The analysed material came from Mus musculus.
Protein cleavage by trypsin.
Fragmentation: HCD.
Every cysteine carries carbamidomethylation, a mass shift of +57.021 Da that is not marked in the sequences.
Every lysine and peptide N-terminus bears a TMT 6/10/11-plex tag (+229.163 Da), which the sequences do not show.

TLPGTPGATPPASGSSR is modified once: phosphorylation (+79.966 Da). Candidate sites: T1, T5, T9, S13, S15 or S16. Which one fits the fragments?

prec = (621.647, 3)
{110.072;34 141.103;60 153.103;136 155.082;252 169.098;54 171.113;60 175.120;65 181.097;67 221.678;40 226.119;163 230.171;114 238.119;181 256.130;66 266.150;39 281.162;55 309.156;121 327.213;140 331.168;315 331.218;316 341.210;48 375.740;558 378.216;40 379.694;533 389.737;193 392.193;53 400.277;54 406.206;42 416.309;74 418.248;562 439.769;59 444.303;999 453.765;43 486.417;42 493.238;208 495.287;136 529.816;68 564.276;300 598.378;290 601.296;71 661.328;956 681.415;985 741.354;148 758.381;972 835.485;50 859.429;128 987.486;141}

Modification at T5 explains b1 at 331.218, b2 at 444.303 and b4 at 598.378; modification at T1 does not. The ions y9 at 859.429 and y11 at 987.486 fit T5 and not T9. It is T5, and not S13, that fits y8²⁺ at 379.694, y6 at 564.276 and y8 at 758.381. T5 is the modified position, so the peptide reads TLPGT(ph)PGATPPASGSSR.

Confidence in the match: firm, 99%
Ion assignments:
- internal PA-CO, 141.103
- internal PG, 155.082
- internal PA, 169.098
- y1, 175.120
- internal PGA, 226.119
- cleaved tag, 230.171
- y5-H2O²⁺, 238.119
- internal PAS, 256.130
- internal PPA, 266.150
- y7²⁺, 331.168
- b1, 331.218
- y8²⁺, 379.694
- y4, 406.206
- a2, 416.309
- b2, 444.303
- y5, 493.238
- y6, 564.276
- b4, 598.378
- y7, 661.328
- b5-H3PO4, 681.415
- y8-NH3, 741.354
- y8, 758.381
- b7-H3PO4, 835.485
- y9, 859.429
- y11, 987.486